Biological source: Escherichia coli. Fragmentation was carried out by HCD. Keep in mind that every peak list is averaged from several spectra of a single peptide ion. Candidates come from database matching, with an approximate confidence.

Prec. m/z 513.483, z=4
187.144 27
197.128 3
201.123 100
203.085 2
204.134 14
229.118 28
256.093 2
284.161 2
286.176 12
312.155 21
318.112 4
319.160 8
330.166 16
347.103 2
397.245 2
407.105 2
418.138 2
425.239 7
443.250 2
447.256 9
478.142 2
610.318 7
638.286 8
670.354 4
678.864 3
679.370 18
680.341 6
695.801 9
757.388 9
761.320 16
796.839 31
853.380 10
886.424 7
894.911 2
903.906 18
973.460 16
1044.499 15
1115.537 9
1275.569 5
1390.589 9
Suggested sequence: DITLAM[+15.9949]DC[+57.0215]AASEFYKDGK
Match probability: 0.99
Could also be: none in contention
Monoisotopic mass: 2049.9023 Da; Matched intensity: 67%; Cleavages seen: 14 of 17; Protein match: Enolase (eno, P0A6P9); Organism: Escherichia coli
Peaks accounted for:
187.144 27 ?
197.128 3 ?
201.123 100 a2
203.085 2 ?
204.134 14 y2
229.118 28 b2
256.093 2 ?
284.161 2 ?
286.176 12 int(TLA)
312.155 21 b3-H2O
318.112 4 ?
319.160 8 y3
330.166 16 b3
347.103 2 int(DC[+57.0215]A)
397.245 2 ?
407.105 2 ?
418.138 2 int(DC[+57.0215]AA)
425.239 7 b4-H2O
443.250 2 b4
447.256 9 y4
478.142 2 ?
610.318 7 y5
638.286 8 y11++
670.354 4 ?
678.864 3 ?
679.370 18 ?
680.341 6 ?
695.801 9 y12++
757.388 9 y6
761.320 16 ?
796.839 31 ?
853.380 10 ?
886.424 7 y7
894.911 2 ?
903.906 18 ?
973.460 16 y8
1044.499 15 y9
1115.537 9 y10
1275.569 5 y11
1390.589 9 y12